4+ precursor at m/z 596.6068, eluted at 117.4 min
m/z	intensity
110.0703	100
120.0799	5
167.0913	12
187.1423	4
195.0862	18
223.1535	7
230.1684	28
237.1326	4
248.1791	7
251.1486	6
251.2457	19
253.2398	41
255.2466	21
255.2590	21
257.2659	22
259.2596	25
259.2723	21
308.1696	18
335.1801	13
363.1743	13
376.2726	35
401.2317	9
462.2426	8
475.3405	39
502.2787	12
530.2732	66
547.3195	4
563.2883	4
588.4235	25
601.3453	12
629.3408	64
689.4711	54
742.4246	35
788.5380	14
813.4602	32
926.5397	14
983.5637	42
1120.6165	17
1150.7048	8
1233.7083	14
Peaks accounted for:
110.0703 immonium H
167.0913 int. GH-28
195.0862 int. GH
223.1535 int. HL-28
230.1684 tag ion
237.1326 int. HV
251.1486 int. HL
308.1696 int. IGH
363.1743 int. PGAH
376.2726 y1
401.2317 b2
462.2426 int. PGAHV
475.3405 y2
502.2787 a3
530.2732 b3
563.2883 int. PGAHVT
588.4235 y3
601.3453 a4
629.3408 b4
689.4711 y4
742.4246 b5
788.5380 y5
813.4602 b6
926.5397 b7
983.5637 b8
1120.6165 b9
1150.7048 y9
1233.7083 b10
Peptide candidates:
- [TMT6plex]-GNEVIAIGHLPGAHVTIVK[TMT6plex] [0.99]
Modifications: a TMT 6/10/11-plex tag on the N-terminus and a TMT 6/10/11-plex tag on K19; Monoisotopic mass: 2382.4153 Da; Mass error: -7.2 ppm; Share of listed intensity explained: 78%; Bonds covered: 14 of 18; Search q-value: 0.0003; Measured neutral mass: 2382.398 Da

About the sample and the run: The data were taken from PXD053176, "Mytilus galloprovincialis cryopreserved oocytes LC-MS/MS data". Sample source (organism): Mytilus galloprovincialis. Sample conditions: material: oocytes; multiplexed conditions: seawater control, DMSO 1.5 M, ethylene glycol 1.5 M, each cryoprotectant with flash freezing or monitored slow freezing; fraction: 7. Protein cleavage by trypsin. The peptides were measured on LTQ Orbitrap Elite.